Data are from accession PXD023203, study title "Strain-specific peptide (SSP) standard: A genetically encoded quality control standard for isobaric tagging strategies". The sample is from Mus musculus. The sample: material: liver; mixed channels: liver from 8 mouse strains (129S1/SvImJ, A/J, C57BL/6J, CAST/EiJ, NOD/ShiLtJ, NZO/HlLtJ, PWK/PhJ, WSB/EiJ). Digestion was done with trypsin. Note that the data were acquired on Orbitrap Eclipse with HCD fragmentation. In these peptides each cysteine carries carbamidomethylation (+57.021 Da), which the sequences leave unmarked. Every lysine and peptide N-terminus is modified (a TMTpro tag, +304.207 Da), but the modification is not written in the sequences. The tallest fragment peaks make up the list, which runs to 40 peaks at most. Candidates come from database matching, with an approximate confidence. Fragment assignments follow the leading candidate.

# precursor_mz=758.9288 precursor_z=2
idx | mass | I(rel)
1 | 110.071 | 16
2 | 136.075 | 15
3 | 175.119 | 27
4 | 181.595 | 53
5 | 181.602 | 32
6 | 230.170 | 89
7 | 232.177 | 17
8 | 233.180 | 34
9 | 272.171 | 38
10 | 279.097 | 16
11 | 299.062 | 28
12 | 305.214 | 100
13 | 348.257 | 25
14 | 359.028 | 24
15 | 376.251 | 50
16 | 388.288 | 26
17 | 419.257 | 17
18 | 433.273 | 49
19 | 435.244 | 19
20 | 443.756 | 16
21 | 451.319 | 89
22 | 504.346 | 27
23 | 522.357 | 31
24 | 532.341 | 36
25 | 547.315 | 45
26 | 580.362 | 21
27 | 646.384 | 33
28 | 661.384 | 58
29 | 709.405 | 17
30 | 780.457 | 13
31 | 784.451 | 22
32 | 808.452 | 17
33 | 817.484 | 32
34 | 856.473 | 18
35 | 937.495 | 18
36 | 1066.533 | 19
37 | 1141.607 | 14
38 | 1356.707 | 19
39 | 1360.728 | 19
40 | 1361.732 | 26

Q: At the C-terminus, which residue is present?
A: Lysine (K)

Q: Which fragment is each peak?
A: cleaved tag at 305.214 | a1 at 348.257 | b1 at 376.251 | b2 at 433.273 | y1 at 451.319 | a3 at 504.346 | b3 at 532.341 | y2 at 580.362 | b4 at 661.384 | y3 at 709.405 | a5 at 780.457 | b5 at 808.452 | y4 at 856.473 | b6 at 937.495 | b7 at 1066.533 | y7 at 1141.607

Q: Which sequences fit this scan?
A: AGVEFEEK 99%